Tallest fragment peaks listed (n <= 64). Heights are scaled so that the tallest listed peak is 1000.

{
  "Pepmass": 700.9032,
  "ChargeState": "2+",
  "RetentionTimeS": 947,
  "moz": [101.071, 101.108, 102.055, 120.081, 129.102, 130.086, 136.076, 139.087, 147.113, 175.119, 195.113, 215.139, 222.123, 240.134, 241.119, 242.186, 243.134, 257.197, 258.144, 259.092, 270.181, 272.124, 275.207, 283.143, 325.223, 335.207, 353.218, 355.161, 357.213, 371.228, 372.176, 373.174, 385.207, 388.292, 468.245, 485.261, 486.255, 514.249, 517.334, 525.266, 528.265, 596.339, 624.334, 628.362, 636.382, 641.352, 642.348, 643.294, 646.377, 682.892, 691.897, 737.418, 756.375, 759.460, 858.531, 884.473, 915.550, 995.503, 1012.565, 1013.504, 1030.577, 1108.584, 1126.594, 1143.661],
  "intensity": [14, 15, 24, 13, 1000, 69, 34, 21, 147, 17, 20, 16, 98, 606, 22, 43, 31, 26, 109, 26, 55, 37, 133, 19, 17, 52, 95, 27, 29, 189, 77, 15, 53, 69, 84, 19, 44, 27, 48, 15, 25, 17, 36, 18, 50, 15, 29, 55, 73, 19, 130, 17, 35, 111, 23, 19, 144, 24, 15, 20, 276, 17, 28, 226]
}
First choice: EKIDGVIEEIKK
Certainty: 99%
Elemental formula: C62H109N15O21 | Theoretical neutral mass: 1399.7922 Da | Backbone bonds with an ion: 11 of 11 | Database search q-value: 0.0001 | Organism: Acetivibrio thermocellus | Neutral mass: 1399.792 Da | Order not shown by the fragments: none
Ion assignments: 101.108 [immonium K], 102.055 [a1], 129.102 [y1-H2O], 130.086 [y1-NH3], 147.113 [y1], 215.139 [internal IE-CO], 240.134 [b2-H2O], 241.119 [b2-NH3], 242.186 [internal KI], 243.134 [internal IE], 257.197 [y2-H2O], 258.144 [b2], 259.092 [internal EE], 270.181 [internal GVI], 272.124 [internal DGV], 275.207 [y2], 353.218 [b3-H2O], 357.213 [internal KID], 371.228 [b3], 372.176 [internal IEE], 385.207 [internal IDGV], 388.292 [y3], 468.245 [b4-H2O], 485.261 [internal IEEI], 486.255 [b4], 517.334 [y4], 525.266 [b5-H2O], 624.334 [b6-H2O], 628.362 [y5-H2O], 636.382 [y11 2+], 642.348 [b6], 646.377 [y5], 691.897 [parent-H2O 2+], 737.418 [b7-H2O], 759.460 [y6], 858.531 [y7], 884.473 [b8], 915.550 [y8], 995.503 [b9-H2O], 1012.565 [y9-H2O], 1030.577 [y9], 1108.584 [b10-H2O], 1126.594 [b10], 1143.661 [y10]

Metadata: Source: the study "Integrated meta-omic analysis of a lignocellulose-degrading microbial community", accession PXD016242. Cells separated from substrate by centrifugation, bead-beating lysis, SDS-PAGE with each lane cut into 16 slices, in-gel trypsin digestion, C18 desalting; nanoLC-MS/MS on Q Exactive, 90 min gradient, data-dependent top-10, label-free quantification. Sample conditions: organism: SEM1b microbial consortium (Ruminiclostridium thermocellum, Coprothermobacter proteolyticus, Methanothermobacter thermautotrophicus and others); material: cells from culture; medium: spruce cellulose medium; time: 13 h. Enzyme used for proteolysis: trypsin. Peptides were fragmented with HCD and the spectra were recorded on Q Exactive.